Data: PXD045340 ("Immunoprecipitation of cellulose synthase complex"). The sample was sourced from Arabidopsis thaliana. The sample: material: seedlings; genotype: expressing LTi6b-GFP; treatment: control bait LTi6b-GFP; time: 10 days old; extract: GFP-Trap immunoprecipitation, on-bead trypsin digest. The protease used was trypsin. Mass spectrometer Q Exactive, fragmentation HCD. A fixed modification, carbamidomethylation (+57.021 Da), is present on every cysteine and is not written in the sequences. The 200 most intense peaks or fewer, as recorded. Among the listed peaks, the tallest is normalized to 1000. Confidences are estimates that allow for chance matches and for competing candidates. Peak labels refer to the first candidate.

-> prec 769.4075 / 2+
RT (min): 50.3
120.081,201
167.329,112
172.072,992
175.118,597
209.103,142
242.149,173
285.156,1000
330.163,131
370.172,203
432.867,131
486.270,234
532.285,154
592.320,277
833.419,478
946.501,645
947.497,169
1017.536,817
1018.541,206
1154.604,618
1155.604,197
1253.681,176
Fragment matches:
  175.118 y1
  486.270 y4
  833.419 y7
  946.501 y8
  1017.536 y9
  1154.604 y10
  1253.681 y11
  172.072 b1
  285.156 b2
  592.320 b5
  370.172 y3-NH3
  209.103 internal HA
  120.081 F immonium
  947.497 y8 isotope
  1018.541 y9 isotope
  1155.604 y10 isotope
Proposed sequence: [Carbamyl]-QIVHALFAEVPDR [highly likely]
PTMs: carbamylation on the N-terminus; Theoretical neutral mass: 1536.8049 Da; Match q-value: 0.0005; Observed mass: 1536.800 Da; Order not fixed by the main ion series: F7-E9, V10-D12